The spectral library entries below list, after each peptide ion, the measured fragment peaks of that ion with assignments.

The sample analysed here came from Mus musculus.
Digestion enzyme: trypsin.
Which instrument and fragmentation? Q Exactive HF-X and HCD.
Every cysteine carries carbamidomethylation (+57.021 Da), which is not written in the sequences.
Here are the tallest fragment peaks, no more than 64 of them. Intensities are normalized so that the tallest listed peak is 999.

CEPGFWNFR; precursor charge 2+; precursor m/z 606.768
101.072 87
102.055 91 imm E
110.072 201
116.071 57
120.081 401 imm F
129.103 504
130.087 102
132.102 51
133.043 138 a1
136.076 127
143.082 60
147.113 210
155.082 147
159.092 98 imm W
159.113 55
161.092 147
171.077 175
173.129 296
175.119 134 y1
183.150 69
185.129 45
187.145 64
189.087 136
199.054 90
199.072 147
199.108 47
201.124 117
207.114 73
209.104 68
212.102 50
215.140 62
215.713 193
217.136 48
234.146 137
235.109 51
243.135 67
244.074 47
244.166 60
249.124 54
262.086 400 a2
277.119 112
280.136 45
290.081 208 b2
303.951 76
341.220 214
365.183 94
436.230 74 y3
462.230 353 y7++
487.302 71
509.270 81
551.331 283
622.310 149 y4
625.811 75
677.364 60
731.387 47
740.373 60
769.384 106 y5
809.393 55
814.925 87
822.475 55
826.400 239 y6
858.443 52
923.453 999 y7
928.460 52
Reliability: high, 99%

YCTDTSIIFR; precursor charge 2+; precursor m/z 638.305
101.071 51
110.072 73
120.081 61 imm F
129.103 147
130.087 51
131.118 54
133.043 49 imm C(cam)
136.076 999 imm Y
147.113 85
173.129 38 internal SI-CO
175.119 102 y1
181.098 412
186.088 34
187.145 83
199.181 94
201.124 68 internal SI
207.113 48
215.139 68
215.665 42
218.150 49
233.092 32
242.150 81
296.107 72 a2
296.197 52
299.140 319
307.075 80
322.188 65 y2
324.102 183 b2
327.134 158
334.142 50
435.272 73 y3
467.756 80 y8-H2O++
521.289 57
521.788 68
525.316 90
548.359 42 y4
556.775 32 y9++
579.306 33
616.648 110
616.982 86
617.316 55
635.395 104 y5
635.846 66
659.348 34
692.388 42
736.438 161 y6
742.910 57
743.411 96
791.946 41
792.446 72
792.947 123
833.443 52
835.450 34
842.882 36
851.463 178 y7
912.561 41
934.500 41 y8-H2O
952.511 579 y8
970.531 98
1041.572 33
1042.580 45
1112.542 78 y9
1156.597 33
1157.598 43
Reliability: high, 99%